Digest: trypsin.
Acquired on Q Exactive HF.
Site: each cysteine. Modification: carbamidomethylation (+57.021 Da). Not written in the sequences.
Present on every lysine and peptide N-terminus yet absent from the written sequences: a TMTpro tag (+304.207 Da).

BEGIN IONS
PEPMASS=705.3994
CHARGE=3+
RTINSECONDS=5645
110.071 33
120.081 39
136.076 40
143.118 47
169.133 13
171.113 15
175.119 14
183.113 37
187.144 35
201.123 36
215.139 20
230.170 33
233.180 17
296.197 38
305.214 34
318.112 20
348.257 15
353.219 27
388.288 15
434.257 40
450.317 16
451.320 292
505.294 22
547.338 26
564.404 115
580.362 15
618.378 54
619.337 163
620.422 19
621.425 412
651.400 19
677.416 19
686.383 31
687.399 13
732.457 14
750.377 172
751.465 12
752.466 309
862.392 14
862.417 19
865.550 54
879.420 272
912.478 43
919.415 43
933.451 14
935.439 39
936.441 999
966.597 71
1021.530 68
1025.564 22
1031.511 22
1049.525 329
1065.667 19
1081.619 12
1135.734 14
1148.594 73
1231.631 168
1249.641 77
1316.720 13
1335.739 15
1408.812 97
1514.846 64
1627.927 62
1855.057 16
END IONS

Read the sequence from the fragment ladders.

With m/z 705.3994 and charge 3+, the precursor has a neutral mass of 2113.176 Da.

Take water plus a proton (19.018) as the start and read the y series from the C-terminus:
y1 451.320: +432.302 = K(+304.21)
y2 564.404: +113.084 = L/I
y3 621.425: +57.021 = G
y4 752.466: +131.041 = M
y5 865.550: +113.084 = L/I
y6 966.597: +101.047 = T
y7 1065.667: +99.070 = V
From the last y ion to the whole peptide (MH+): 1048.52 = a gap (residues unknown)

The b-ion series, read from the N-terminus, with a start of 1.007 (one proton):
b1 434.257: +433.250 = E with the terminal +304.21
b2 505.294: +71.037 = A
b3 619.337: +114.043 = N
b4 750.377: +131.040 = M
b5 879.420: +129.043 = E
b6 936.441: +57.021 = G
b7 1049.525: +113.084 = L/I
b8 1148.594: +99.069 = V
b9 1249.641: +101.047 = T

The peptide matched here is EANMEGIVTIMGLK; its mass is calculated as 2113.177 Da. The masses do not tell L from I, so that choice is not read from the ladders.

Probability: 99%
Fragment matches: int. GI-CO (143.118); int. GI (171.113); int. VT-H2O (183.113); int. TI-CO (187.144); int. VT (201.123); int. TI (215.139); tag ion (305.214); int. MEG (318.112); b1 (434.257); y1 (451.320); b2 (505.294); y2 (564.404); b3 (619.337); y3 (621.425); b4 (750.377); y4 (752.466); b5-NH3 (862.392); y5 (865.550); b5 (879.420); b6-NH3 (919.415); b6 (936.441); y6 (966.597); a7 (1021.530); b7-H2O (1031.511); b7 (1049.525); y7 (1065.667); b8 (1148.594); b9-H2O (1231.631); b9 (1249.641)